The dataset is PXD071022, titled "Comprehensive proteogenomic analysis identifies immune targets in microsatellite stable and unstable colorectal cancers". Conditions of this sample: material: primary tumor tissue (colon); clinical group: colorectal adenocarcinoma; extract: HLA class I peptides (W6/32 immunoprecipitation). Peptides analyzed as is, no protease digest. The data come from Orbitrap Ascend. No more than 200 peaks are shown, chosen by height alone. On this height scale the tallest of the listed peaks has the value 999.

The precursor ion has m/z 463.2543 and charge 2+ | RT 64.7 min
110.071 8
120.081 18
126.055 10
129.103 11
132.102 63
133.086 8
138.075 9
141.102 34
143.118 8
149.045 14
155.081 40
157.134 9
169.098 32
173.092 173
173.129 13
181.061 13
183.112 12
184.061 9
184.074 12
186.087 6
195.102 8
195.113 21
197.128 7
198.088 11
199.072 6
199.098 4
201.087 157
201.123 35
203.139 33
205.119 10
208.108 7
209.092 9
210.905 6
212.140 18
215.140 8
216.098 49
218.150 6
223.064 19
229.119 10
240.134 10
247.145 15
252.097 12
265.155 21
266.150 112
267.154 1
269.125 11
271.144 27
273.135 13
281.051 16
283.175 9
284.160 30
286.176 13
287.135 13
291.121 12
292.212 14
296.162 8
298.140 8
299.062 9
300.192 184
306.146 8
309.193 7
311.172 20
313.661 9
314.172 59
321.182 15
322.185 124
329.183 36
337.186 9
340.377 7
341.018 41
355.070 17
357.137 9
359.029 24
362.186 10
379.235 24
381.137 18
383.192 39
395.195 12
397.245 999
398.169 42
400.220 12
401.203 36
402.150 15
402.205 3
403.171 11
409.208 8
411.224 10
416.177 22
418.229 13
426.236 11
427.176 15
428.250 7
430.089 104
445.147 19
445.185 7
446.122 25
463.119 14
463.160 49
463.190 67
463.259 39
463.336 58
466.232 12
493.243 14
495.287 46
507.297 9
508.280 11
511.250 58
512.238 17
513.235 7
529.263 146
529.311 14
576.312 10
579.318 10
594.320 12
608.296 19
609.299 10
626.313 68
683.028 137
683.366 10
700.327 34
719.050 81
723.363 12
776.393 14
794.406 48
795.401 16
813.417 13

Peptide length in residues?
The peptide is 9 residues long.

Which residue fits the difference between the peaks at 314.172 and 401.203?
Gap of 87.031 observed, consistent with residue mass 87.032 for serine (S).

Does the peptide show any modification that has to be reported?
No, there is none to report.

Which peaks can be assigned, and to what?
132.102 y(1) | 141.102 internal-PA-CO | 169.098 internal-PA | 173.092 a(2) | 173.129 internal-IS-CO | 183.112 internal-IS-H2O | 195.113 internal-PP | 198.088 internal-SQ-H2O | 201.087 b(2) | 201.123 internal-IS | 203.139 y(2) | 216.098 internal-SQ | 266.150 internal-PPA | 267.154 internal-PPA 13C | 286.176 a(3) | 296.162 b(3)-H2O | 300.192 y(3) | 311.172 internal-ISQ-H2O | 314.172 b(3) | 329.183 internal-ISQ | 379.235 y(4)-H2O | 383.192 b(4)-H2O | 397.245 y(4) | 401.203 b(4) | 402.205 b(4) 13C | 426.236 internal-ISQP | 508.280 y(5)-NH3 | 511.250 b(5)-H2O | 512.238 b(5)-NH3 | 529.263 b(5) | 594.320 y(6)-H2O | 626.313 b(6) | 723.363 b(7) | 776.393 b(8)-H2O | 794.406 b(8)

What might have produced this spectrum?
  AEISQPPAL: very high, 99%

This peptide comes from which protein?
Ribosome quality control complex subunit TCF25 (TCF25, Q9BQ70), residues 487 to 495.

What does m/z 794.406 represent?
Ion b(8) is the peak at m/z 794.406: the first 8 residues (AEISQPPA), charge 1+.

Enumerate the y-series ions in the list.
y1, y2, y3 and y4.